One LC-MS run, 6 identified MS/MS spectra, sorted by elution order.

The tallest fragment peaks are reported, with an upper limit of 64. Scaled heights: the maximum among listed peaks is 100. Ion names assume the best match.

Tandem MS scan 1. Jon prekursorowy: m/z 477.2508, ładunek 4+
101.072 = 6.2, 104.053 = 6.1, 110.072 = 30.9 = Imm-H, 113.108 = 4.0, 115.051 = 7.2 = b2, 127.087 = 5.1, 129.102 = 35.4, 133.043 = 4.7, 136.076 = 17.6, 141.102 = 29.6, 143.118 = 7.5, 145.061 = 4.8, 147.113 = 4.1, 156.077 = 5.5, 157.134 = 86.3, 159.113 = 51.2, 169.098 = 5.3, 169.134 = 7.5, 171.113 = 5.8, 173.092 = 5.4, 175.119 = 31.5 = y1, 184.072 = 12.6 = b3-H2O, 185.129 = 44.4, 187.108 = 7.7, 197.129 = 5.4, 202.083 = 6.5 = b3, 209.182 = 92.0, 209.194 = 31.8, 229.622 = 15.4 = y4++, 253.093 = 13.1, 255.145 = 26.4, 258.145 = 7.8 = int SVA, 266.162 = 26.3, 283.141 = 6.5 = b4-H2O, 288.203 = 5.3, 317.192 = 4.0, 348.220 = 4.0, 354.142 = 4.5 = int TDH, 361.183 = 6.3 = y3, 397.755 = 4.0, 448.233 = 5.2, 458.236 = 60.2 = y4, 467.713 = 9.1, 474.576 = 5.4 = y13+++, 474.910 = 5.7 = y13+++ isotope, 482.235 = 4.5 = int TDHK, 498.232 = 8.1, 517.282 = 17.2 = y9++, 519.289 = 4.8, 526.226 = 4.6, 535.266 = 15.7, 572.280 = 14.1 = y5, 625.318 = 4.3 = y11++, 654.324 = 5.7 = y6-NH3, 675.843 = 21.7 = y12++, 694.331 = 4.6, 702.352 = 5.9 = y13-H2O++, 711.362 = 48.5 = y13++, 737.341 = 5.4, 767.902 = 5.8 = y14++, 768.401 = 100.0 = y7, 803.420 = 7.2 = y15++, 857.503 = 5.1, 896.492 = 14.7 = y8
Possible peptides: {"GGSVALATTDHKPVNPGER": "confident, 99%"}
Calculated monoisotopic mass: 1904.9704 Da
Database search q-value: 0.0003

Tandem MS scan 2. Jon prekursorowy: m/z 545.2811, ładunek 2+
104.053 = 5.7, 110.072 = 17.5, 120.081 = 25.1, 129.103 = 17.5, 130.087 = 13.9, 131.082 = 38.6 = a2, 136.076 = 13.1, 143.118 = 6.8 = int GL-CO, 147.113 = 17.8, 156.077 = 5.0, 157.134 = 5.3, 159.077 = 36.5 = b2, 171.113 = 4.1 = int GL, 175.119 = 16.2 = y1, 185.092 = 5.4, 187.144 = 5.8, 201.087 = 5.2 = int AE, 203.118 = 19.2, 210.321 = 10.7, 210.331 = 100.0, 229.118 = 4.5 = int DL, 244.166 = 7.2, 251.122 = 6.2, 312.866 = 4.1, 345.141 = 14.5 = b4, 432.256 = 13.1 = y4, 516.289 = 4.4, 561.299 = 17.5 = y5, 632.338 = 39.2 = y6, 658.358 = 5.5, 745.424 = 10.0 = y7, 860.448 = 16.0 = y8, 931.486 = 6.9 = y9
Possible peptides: {"SAADLAESGLR": "confident, 99%"}
Calculated monoisotopic mass: 1088.5462 Da
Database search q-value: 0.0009

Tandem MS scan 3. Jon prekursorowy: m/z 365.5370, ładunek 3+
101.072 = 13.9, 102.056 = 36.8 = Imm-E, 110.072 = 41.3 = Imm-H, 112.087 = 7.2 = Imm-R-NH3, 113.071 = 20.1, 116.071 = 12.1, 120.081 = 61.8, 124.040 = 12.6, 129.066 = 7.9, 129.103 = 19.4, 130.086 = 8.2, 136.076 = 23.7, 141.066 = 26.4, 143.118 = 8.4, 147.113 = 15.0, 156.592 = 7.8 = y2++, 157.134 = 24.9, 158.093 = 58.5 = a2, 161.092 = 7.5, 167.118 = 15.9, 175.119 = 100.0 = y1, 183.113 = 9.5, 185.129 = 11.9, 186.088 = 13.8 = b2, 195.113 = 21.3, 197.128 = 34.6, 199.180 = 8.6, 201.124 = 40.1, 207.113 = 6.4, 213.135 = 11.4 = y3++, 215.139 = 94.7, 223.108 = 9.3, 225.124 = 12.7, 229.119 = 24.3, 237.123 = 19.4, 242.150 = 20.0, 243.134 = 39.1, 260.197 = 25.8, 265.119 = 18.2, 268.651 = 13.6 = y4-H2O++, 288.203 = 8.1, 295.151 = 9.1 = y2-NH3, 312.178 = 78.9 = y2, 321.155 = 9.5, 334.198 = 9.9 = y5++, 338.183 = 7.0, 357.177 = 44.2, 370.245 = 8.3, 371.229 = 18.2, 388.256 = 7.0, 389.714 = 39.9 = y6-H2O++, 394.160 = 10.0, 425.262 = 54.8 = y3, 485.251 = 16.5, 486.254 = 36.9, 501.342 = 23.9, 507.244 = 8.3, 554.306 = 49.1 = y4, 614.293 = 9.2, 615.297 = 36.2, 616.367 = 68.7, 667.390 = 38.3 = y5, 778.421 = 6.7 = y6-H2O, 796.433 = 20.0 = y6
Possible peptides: {"NALELEIHR": "confident, 99%"}
Calculated monoisotopic mass: 1093.5880 Da
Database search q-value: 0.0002
Protein match: KH_dom_type_1 domain-containing protein (A0A1I8GCA0)
Protein positions: 52-60
Species: Macrostomum lignano

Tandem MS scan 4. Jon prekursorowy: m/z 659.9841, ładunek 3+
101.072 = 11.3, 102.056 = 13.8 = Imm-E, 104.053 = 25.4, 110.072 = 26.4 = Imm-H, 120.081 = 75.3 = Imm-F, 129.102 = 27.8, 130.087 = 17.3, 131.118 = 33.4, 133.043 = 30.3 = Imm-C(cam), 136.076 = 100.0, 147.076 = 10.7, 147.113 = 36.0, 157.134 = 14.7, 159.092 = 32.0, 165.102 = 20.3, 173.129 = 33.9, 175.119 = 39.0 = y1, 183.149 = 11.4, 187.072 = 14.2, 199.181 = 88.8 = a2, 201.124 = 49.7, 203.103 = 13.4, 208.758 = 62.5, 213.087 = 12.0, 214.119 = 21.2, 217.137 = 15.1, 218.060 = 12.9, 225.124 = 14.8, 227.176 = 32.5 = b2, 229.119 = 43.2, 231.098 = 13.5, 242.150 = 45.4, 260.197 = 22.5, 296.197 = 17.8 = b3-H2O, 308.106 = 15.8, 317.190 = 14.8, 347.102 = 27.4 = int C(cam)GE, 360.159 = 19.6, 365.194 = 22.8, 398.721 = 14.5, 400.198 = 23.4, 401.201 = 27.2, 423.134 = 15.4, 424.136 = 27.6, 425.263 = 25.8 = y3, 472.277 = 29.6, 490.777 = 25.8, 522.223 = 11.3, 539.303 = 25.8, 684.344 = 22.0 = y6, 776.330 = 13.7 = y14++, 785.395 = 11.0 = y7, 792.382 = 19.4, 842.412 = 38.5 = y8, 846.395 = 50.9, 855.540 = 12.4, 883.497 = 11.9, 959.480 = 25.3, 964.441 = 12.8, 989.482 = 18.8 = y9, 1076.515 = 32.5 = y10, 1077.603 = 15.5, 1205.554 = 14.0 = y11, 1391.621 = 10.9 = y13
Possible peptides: {"LISLC(cam)GEESFGTGSDHIR": "confident, 99%"}
Calculated monoisotopic mass: 1976.9262 Da
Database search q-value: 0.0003

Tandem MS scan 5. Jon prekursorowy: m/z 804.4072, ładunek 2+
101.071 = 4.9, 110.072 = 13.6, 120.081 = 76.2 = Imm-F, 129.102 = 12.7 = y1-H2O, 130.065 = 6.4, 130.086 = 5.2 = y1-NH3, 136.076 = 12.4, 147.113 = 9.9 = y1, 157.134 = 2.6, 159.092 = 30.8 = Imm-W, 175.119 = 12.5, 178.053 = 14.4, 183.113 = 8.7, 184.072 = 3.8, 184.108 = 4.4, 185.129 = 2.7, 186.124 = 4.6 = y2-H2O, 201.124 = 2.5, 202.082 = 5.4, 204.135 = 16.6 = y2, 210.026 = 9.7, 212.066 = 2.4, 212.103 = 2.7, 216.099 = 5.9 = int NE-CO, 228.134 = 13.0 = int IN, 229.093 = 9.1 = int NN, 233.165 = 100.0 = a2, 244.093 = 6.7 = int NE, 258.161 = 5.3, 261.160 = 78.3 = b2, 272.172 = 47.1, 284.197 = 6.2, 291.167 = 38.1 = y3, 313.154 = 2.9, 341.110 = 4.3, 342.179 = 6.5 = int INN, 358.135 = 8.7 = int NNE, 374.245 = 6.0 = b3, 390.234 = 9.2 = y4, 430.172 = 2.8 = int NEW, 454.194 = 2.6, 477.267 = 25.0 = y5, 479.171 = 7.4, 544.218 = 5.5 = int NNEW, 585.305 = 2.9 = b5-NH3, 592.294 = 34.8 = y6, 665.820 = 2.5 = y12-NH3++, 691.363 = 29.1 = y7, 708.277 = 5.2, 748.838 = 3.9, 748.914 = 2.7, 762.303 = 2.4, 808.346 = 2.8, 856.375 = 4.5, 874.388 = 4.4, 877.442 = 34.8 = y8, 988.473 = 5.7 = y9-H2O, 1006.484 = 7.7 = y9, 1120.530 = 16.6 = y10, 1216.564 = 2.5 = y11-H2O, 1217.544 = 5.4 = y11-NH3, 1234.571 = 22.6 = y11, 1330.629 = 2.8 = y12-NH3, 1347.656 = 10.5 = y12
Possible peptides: {"LFINNEWVDSVSGK": "confident, 99%"}
Calculated monoisotopic mass: 1606.7991 Da
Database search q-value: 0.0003

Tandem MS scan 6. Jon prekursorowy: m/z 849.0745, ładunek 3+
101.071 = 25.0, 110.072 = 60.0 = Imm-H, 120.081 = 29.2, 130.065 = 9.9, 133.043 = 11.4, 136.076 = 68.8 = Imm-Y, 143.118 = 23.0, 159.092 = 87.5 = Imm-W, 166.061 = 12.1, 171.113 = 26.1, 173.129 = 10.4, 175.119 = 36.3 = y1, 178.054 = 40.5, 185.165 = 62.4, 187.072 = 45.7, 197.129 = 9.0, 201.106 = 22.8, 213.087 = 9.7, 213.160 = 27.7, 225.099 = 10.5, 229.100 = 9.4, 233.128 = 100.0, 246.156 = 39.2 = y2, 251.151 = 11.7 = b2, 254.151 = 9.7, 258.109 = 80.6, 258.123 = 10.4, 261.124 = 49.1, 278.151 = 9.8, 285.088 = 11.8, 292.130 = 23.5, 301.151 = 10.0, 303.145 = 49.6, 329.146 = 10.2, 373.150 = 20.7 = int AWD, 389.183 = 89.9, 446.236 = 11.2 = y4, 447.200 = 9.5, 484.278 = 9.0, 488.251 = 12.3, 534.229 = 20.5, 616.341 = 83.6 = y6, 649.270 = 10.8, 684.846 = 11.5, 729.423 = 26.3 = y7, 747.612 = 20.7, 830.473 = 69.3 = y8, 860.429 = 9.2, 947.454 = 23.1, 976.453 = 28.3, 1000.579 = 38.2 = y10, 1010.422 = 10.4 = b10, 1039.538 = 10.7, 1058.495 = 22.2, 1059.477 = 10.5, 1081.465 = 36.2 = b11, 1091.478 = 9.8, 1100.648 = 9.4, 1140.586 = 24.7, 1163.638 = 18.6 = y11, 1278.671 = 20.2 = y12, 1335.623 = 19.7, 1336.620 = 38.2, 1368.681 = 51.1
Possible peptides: {"IHGNSGNNSEAWDYGLTLGLAEAR": "confident, 99%"}
Calculated monoisotopic mass: 2544.1993 Da
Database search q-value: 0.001

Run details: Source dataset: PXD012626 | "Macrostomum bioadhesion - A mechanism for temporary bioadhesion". Biological source: Macrostomum lignano. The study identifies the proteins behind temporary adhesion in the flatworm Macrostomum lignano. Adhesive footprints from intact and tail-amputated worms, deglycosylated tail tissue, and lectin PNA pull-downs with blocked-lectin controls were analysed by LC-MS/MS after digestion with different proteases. Sample details: strain: DV1; material: tail tissue; extract: deglycosylated. Proteins were digested with trypsin. Acquisition details: instrument Q Exactive, fragmentation HCD.